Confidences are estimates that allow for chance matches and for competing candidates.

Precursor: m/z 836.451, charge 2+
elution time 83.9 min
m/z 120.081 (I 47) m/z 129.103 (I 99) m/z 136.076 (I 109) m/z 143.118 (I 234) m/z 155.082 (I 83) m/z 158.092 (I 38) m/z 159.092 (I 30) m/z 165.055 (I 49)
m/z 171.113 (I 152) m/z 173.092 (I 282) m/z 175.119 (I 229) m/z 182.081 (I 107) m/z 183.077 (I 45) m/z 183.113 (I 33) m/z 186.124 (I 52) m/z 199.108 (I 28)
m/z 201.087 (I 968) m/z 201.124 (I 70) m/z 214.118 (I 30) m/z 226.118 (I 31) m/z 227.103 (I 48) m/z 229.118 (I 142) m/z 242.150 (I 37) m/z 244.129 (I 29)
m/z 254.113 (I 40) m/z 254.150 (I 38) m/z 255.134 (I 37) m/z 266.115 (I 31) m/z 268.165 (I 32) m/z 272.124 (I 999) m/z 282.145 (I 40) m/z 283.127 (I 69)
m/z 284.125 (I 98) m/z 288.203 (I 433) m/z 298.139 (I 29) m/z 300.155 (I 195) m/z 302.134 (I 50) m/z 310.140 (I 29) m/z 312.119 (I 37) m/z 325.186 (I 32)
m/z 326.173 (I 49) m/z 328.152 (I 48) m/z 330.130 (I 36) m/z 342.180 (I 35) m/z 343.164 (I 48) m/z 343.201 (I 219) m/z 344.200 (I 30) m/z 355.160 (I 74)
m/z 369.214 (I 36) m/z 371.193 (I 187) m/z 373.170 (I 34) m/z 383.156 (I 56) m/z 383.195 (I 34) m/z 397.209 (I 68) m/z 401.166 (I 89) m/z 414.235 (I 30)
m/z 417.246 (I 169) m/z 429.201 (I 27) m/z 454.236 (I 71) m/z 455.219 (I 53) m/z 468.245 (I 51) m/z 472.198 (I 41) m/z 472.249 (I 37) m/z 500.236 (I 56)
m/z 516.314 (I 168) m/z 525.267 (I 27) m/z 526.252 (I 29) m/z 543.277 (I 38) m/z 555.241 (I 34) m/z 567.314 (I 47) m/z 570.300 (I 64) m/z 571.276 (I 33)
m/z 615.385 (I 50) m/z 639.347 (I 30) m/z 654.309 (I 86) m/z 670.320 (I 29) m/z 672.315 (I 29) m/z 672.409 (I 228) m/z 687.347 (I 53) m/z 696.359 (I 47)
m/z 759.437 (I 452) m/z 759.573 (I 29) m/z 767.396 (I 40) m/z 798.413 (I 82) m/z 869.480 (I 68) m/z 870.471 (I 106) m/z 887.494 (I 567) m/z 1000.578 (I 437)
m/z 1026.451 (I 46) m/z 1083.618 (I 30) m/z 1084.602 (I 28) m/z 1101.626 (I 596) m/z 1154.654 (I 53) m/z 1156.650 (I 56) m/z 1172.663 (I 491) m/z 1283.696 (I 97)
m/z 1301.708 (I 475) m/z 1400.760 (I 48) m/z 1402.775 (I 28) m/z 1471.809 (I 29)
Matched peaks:
  272.124 b3
  201.087 b2
  1101.626 y10
  887.494 y8
  1172.663 y11
  1301.708 y12
  759.437 y7
  1000.578 y9
  288.203 y2
  173.092 a2
  143.118 int. AV-CO
  175.119 y1
  672.409 y6
  343.201 a4
  300.155 int. EAV
  371.193 b4
  417.246 y3
  516.314 y4
  171.113 int. AV
  229.118 int. VE
  870.471 y8-NH3
  284.125 int. EAT-H2O
  1283.696 y12-H2O
  654.309 b7-H2O
  201.124 int. VE-CO
  869.480 y8-H2O
  500.236 b5
  1154.654 y11-H2O
  615.385 y5
  302.134 int. EAT
  183.077 b2-H2O
  254.113 b3-H2O
  282.145 int. EAV-H2O
  767.396 b8-H2O
  543.277 a6
  158.092 y1-NH3
  242.150 int. LQ
  571.276 b6
  1083.618 y10-H2O
  414.235 int. ATLQ
  244.129 a3
  1471.809 y14
  672.315 b7
  1084.602 y10-NH3
  429.201 int. EAVE
Assignment: AEAVEATLQSGVVEIR
Certainty: high
Other contenders: none
Modified residues: none; Theoretical neutral mass: 1670.8839 Da; Bond coverage: 14 of 15; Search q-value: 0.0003; Measured neutral mass: 1670.887 Da

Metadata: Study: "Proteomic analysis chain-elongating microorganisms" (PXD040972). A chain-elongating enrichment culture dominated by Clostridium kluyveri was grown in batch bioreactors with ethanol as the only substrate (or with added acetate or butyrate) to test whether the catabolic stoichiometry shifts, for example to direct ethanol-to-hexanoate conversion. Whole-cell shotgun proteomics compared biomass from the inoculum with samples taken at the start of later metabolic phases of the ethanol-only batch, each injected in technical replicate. Cell pellets lysed by bead beating in TEAB/NaDOC/B-PER, TCA precipitation, reduction, alkylation, trypsin digestion, HLB SPE; nanoLC C18 (EASY-nLC 1200) with Q Exactive Plus Orbitrap, DDA top 10, label-free quantification. The peptides result from digestion with trypsin. Fragmented using HCD.